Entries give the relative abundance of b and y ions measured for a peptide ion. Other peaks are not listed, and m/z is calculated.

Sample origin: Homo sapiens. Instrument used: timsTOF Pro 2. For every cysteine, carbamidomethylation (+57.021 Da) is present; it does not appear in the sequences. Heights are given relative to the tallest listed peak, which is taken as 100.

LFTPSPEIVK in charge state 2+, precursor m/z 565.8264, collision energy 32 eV
(261.160,19) [b2+] / (359.265,37) [y3+] / (362.207,14) [b3+] / (585.361,100) [y5+] / (672.393,58) [y6+] / (769.445,47) [y7+] / (772.388,28) [b7+] / (870.493,25) [y8+]
(1017.562,24) [y9+]

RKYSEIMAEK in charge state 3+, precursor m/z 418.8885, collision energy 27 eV
(276.155,68) [y2+] / (296.162,79) [y5++] / (347.193,100) [y3+] / (389.216,84) [b6++] / (404.199,15) [y7++] / (448.267,16) [b3+] / (478.233,92) [y4+] / (490.255,63) [b8++]
(535.299,32) [b4+] / (591.317,61) [y5+] / (664.341,99) [b5+] / (720.360,16) [y6+] / (908.466,31) [b7+] / (979.503,15) [b8+]

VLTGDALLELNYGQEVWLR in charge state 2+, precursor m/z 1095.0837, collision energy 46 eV
(474.282,64) [y3+] / (486.256,76) [b5+] / (557.293,15) [b6+] / (573.351,61) [y4+] / (670.377,52) [b7+] / (702.393,100) [y5+] / (783.461,60) [b8+] / (830.452,60) [y6+]
(887.473,79) [y7+] / (912.504,55) [b9+] / (1025.588,15) [b10+] / (1050.537,61) [y8+] / (1139.631,34) [b11+] / (1164.580,87) [y9+] / (1277.664,76) [y10+] / (1302.694,15) [b12+]
(1406.706,43) [y11+] / (1487.774,16) [b14+] / (1519.790,37) [y12+] / (1632.874,15) [y13+]

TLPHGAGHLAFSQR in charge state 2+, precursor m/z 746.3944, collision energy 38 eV
(215.139,19) [b2+] / (312.192,22) [b3+] / (390.210,43) [y3+] / (449.251,17) [b4+] / (506.272,100) [b5+] / (537.278,50) [y4+] / (577.309,59) [b6+] / (608.315,47) [y5+]
(634.331,57) [b7+] / (721.399,38) [y6+] / (771.390,47) [b8+] / (858.458,43) [y7+] / (915.480,36) [y8+] / (986.517,91) [y9+] / (1043.538,64) [y10+] / (1102.579,66) [b11+]
(1180.597,83) [y11+] / (1277.650,72) [y12+]

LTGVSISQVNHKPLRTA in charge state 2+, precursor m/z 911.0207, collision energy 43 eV
(371.229,53) [b4+] / (458.261,11) [b5+] / (557.341,100) [y5+] / (571.345,23) [b6+] / (658.377,29) [b7+] / (685.436,92) [y6+] / (822.494,52) [y7+] / (936.537,26) [y8+]
(1035.606,10) [y9+] / (1163.664,11) [y10+] / (1250.696,21) [y11+] / (1264.701,42) [b12+] / (1450.812,10) [y13+]

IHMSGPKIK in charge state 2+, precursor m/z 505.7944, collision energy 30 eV
(251.150,59) [b2+] / (260.197,70) [y2+] / (382.191,32) [b3+] / (469.223,8) [b4+] / (485.345,8) [y4+] / (526.244,22) [b5+] / (542.366,33) [y5+] / (623.297,68) [b6+]
(629.398,100) [y6+] / (751.392,38) [b7+] / (760.439,37) [y7+] / (864.476,38) [b8+] / (897.497,20) [y8+]